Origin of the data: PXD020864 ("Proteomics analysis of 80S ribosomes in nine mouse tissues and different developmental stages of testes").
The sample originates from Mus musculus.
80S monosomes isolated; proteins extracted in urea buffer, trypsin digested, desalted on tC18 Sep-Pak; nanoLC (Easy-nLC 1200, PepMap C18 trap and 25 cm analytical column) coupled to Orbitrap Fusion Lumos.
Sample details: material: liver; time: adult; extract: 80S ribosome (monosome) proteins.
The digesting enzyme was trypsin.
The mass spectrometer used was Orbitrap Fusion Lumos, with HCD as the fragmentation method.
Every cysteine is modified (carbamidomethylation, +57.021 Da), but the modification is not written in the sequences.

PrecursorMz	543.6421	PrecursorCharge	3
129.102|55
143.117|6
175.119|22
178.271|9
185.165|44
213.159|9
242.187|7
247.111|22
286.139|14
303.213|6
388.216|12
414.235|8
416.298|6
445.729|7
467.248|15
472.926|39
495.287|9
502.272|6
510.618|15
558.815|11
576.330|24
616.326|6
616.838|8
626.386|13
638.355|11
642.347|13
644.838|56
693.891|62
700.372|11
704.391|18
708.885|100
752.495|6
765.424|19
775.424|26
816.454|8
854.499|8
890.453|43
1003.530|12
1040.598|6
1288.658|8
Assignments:
708.885: y12^2
644.838: y11^2
185.165: a2
890.453: y7
472.926: y12^3
775.424: y6
576.330: y4
175.119: y1
765.424: y13^2
704.391: y5
510.618: y13^3
286.139: internal GDI
626.386: b6
388.216: y6^2
1003.530: y8
700.372: y12-NH3^2
558.815: y9^2
495.287: b5-H2O
213.159: b2
854.499: b8
414.235: internal LKGD
1288.658: y11
445.729: y7^2
242.187: internal LK
616.326: y10^2
303.213: y2
416.298: y3
502.272: y8^2
First choice: VLKGDILDAQCLKR (confidence 99%)
Modifications: only the fixed ones
Bond coverage: 13 of 13
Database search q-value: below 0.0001